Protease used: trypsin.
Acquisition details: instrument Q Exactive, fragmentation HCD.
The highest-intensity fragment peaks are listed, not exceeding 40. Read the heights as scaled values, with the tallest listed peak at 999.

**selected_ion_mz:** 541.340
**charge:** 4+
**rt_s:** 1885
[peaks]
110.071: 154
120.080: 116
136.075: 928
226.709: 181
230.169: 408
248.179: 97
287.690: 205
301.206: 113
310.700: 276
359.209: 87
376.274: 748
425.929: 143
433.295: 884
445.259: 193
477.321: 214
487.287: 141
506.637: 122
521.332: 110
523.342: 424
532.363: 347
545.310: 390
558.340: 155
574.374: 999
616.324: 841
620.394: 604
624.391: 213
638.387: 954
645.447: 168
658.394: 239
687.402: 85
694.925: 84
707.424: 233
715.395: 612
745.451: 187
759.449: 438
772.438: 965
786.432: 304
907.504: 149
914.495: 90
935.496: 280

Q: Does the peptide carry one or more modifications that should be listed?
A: Yes. Reportable: a TMT 6/10/11-plex tag on the N-terminus and a TMT 6/10/11-plex tag on K15.

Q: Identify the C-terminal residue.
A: Lysine, written K.

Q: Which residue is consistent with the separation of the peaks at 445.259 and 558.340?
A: The gap equals 113.081 and corresponds to leucine or isoleucine (L/I), which has a residue mass of 113.084.

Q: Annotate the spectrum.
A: 376.274 = y1 +K(+229.16) | 433.295 = y2 +G | 532.363 = y3 +V | 645.447 = y4 +L | 445.259 = b2 +(+229.16)-TN | 558.340 = b3 +L | 521.332 = b7++ | 638.387 = b9++ +PH | 425.929 = b9+++ | 694.925 = b10++ +L | 759.449 = b11++ +E | 506.637 = b11+++ | 110.071 = imm(H) | 230.169 = intact tag

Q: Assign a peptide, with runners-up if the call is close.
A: (+229.16)-TNLTILRPHLELVGK(+229.16), secure, 99%